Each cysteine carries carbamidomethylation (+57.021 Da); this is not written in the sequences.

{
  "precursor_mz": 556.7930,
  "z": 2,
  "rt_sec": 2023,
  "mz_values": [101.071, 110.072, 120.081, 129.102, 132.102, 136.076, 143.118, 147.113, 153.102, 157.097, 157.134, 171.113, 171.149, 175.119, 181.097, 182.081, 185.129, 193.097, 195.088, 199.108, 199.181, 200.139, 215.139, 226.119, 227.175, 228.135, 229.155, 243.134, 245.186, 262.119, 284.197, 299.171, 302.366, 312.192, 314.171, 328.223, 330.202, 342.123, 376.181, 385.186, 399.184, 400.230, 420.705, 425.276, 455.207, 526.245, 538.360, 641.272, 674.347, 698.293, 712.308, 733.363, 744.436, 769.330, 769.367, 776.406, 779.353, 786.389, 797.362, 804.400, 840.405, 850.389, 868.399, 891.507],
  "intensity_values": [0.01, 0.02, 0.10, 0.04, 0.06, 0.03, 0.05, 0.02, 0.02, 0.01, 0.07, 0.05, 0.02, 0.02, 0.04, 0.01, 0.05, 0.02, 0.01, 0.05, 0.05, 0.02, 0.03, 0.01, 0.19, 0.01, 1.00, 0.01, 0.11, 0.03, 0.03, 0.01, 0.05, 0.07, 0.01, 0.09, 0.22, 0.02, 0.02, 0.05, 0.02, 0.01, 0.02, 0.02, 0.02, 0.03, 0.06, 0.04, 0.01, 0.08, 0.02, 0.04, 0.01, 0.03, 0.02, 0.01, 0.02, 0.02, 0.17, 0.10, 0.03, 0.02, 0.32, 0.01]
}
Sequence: GHM[+15.9949]LADGVAIL
Estimated probability: 0.99
PTMs: oxidation on M3
Elemental formula: C48H81N13O15S
Explained intensity: 35%
Bonds covered: 9 of 10
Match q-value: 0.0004
Protein's organism: Legionella pneumophila
Neutral mass: 1111.571 Da
Termini: one end was not made by the enzyme
Order not shown by the fragments: G1-H2
Peak labels: 132.10 (y1) | 245.19 (y2) | 195.09 (b2) | 342.12 (b3) | 455.21 (b4) | 526.25 (b5) | 641.27 (b6) | 698.29 (b7) | 797.36 (b8) | 399.18 (b8++) | 868.40 (b9) | 227.18 (y2-H2O) | 733.36 (b8-CH4SO) | 779.35 (b8-H2O) | 804.40 (b9-CH4SO) | 850.39 (b9-H2O) | 769.37 (a8) | 840.41 (a9) | 228.14 (internal-GVA) | 284.20 (internal-VAI) | 110.07 (immonium H)

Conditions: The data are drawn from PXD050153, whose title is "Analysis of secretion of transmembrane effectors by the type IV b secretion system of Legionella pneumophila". Sample source (organism): Legionella pneumophila. Digested with trypsin. MS/MS on Q Exactive, fragmentation by HCD.